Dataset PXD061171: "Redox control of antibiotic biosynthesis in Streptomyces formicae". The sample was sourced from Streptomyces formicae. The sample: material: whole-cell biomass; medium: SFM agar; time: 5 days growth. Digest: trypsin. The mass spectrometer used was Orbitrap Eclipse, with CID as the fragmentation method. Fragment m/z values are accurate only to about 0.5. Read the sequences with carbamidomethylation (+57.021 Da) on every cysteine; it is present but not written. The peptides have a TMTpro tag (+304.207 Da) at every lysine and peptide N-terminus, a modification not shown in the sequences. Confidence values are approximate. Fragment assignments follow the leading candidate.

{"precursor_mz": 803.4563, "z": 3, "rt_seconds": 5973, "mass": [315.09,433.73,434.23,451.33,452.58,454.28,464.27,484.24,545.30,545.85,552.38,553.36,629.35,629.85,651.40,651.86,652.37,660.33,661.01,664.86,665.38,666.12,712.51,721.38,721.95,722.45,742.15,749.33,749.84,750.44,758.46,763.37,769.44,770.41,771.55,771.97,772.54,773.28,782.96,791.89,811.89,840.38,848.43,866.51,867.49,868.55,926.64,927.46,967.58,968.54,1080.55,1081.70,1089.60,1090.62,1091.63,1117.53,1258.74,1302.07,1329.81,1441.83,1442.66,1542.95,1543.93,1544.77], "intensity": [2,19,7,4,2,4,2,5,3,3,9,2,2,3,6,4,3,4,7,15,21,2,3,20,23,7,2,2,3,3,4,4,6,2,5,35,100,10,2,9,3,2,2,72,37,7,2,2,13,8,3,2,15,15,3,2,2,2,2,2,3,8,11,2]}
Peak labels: 866.51 [y5]; 867.49 [y5 iso1]; 771.97 [b11 2+]; 665.38 [b9 2+]; 721.38 [b10 2+]; 433.73 [y5 2+]; 1089.60 [b6]; 967.58 [y6]; 552.38 [y2]; 968.54 [y6 iso1]; 1542.95 [b11]; 769.44 [y4]; 651.40 [y10-H2O 2+]; 484.24 [y6 2+]; 660.33 [y10 2+]; 451.33 [y1]; 1080.55 [y7]; 629.35 [b8 2+]; 770.41 [y4 iso1]; 1441.83 [b10]; 926.64 [b5]; 1081.70 [y7 iso1]; 553.36 [y2 iso1]
Best hit: VIVYFYPAALTPGCTK
Posterior probability: 0.99
Mods: only the fixed ones
Chemical formula: C102[13C]14H180N20[15N]4O28S
Mass error: -0.0 ppm
Intensity explained: 51%
Order not shown by the fragments: V1-F5, P7-A8, G13-C14